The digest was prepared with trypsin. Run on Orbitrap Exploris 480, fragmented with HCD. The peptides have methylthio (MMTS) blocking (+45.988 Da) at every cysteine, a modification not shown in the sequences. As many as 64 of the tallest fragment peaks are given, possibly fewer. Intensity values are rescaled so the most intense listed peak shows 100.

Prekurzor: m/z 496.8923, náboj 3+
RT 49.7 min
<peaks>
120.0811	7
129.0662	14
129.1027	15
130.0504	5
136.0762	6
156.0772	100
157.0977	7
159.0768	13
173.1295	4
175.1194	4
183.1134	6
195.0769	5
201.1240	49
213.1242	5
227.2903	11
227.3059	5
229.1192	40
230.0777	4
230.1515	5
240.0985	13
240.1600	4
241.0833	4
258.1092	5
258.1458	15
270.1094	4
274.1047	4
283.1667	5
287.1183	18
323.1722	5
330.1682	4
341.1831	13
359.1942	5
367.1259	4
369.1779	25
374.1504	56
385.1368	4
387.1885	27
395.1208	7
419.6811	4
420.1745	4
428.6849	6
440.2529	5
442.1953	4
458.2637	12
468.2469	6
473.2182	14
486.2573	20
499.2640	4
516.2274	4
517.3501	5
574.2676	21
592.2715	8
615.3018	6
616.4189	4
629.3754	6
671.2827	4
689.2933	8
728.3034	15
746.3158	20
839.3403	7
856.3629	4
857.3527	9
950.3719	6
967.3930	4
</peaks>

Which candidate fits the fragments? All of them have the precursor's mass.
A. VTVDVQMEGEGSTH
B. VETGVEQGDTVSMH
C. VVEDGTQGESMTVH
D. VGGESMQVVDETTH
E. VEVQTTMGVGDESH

B. Matched b and y fragment ions: 3 for A, 12 for B, 2 for C, 4 for D and 2 for E.

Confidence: firm
Assignments:
y1: 156.0772
y2: 287.1183
y3: 374.1504
y4: 473.2182
y5: 574.2676
y6: 689.2933
y7: 746.3158
b2: 229.1192
b3: 330.1682
b4: 387.1885
b5: 486.2573
b6: 615.3018
y6-H2O: 671.2827
y7-H2O: 728.3034
y8-H2O: 856.3629
y8-NH3: 857.3527
y8-H2O++: 428.6849
b4-H2O: 369.1779
b5-H2O: 468.2469
a2: 201.1240
a4: 359.1942
a5: 458.2637
internal-GV-CO: 129.1027
internal-GV: 157.0977
internal-TG: 159.0768
internal-EQ-H2O: 240.0985
internal-EQ: 258.1092
internal-TGV: 258.1458
internal-GDT: 274.1047